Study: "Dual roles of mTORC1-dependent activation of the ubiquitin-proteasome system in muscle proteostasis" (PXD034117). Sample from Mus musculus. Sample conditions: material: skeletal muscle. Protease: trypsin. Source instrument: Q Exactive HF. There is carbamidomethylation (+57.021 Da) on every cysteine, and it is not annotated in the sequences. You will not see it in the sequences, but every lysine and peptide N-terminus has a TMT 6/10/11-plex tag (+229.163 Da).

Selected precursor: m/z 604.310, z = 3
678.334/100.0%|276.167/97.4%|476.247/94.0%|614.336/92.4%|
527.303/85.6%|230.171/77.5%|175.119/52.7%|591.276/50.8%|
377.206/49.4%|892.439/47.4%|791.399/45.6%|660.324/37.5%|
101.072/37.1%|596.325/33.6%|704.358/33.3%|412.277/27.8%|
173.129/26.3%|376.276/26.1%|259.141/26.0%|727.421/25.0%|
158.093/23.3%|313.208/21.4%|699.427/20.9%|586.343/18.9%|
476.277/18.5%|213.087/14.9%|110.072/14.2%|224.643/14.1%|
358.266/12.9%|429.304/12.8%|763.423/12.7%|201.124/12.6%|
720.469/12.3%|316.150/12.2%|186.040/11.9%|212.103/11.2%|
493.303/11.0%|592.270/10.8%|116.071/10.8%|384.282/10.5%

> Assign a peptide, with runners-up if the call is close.
1. M[+15.9949]VDSLQTSLDAETR (0.99)

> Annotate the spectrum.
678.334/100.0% b4|276.167/97.4% y2|476.247/94.0% y4|614.336/92.4% b4-CH4SO|
527.303/85.6% b3-CH4SO|230.171/77.5% intact tag|175.119/52.7% y1|591.276/50.8% y5|
377.206/49.4% b1|892.439/47.4% y8|791.399/45.6% ?|660.324/37.5% b4-H2O|
101.072/37.1% immonium Q|596.325/33.6% ?|704.358/33.3% y6|412.277/27.8% b2-CH4SO|
173.129/26.3% internal SL-CO|376.276/26.1% ?|259.141/26.0% y2-NH3|727.421/25.0% b5-CH4SO|
158.093/23.3% y1-NH3|313.208/21.4% ?|699.427/20.9% ?|586.343/18.9% ?|
476.277/18.5% b2|213.087/14.9% ?|110.072/14.2% ?|224.643/14.1% ?|
358.266/12.9% ?|429.304/12.8% ?|763.423/12.7% ?|201.124/12.6% internal SL|
720.469/12.3% ?|316.150/12.2% internal DSL|186.040/11.9% ?|212.103/11.2% ?|
493.303/11.0% ?|592.270/10.8% ?|116.071/10.8% ?|384.282/10.5% ?

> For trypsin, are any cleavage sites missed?
It has none.

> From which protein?
Myosin-6 (Myh6, Q02566), residues 1595 to 1608 (other genes whose proteins hold it: 1).